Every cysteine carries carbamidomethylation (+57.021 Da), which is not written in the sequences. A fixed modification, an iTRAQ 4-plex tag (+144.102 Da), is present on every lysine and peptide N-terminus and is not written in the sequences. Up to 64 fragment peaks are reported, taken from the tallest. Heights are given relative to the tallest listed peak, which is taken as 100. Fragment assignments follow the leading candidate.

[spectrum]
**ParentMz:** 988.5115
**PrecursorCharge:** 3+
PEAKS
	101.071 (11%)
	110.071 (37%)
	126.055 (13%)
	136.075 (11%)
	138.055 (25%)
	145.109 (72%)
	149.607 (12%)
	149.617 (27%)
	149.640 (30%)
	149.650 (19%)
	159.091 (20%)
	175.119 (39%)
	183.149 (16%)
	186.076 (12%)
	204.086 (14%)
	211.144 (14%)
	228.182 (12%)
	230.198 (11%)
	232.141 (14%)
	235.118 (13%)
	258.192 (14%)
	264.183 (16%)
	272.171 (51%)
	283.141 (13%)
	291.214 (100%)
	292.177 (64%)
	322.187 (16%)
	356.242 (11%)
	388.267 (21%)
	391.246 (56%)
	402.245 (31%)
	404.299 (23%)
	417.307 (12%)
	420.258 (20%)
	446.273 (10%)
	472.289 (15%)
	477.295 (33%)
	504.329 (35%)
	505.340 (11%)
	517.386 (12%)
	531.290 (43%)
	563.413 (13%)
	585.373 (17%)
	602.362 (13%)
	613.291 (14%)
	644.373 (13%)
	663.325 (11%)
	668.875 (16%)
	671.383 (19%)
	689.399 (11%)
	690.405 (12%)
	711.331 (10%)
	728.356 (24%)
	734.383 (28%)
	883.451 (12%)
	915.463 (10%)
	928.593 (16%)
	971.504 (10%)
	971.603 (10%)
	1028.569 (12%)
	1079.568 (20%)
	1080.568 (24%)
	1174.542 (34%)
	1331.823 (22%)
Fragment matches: H immonium (110.071); intact tag (145.109); W immonium (159.091); a1 (264.183); y1 (291.214); b1 (292.177); b2 (391.246); y2-18 (402.245); y2 (420.258); b3 (504.329); y8^2 (668.875); y12^2 (883.451); b6 (915.463)
Best candidate: FVIHCNSPVWGADKCEELLEK (prob. 90%)
Modifications: only the fixed ones | Chemical formula: C124[13C]9H207N32[15N]3O37S2 | Monoisotopic mass: 2962.5047 Da | Error: +2.7 ppm | Matched intensity: 35% | Cleavages seen: 8 of 20 | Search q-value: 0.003 | From protein: Core histone macro-H2A.1 (Macroh2a1, Q9QZQ8) | Residues: 269-289 | Precursor neutral mass: 2962.513 Da | Stretches of unproven order: H4-N6, S7-V9, W10-D13, K14-L19

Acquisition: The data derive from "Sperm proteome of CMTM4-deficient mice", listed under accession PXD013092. The sample analysed here came from Mus musculus. Sample details: material: sperm; itraq mix: Cmtm4 knockout and wild type. The peptides result from digestion with trypsin. Source instrument: Q Exactive.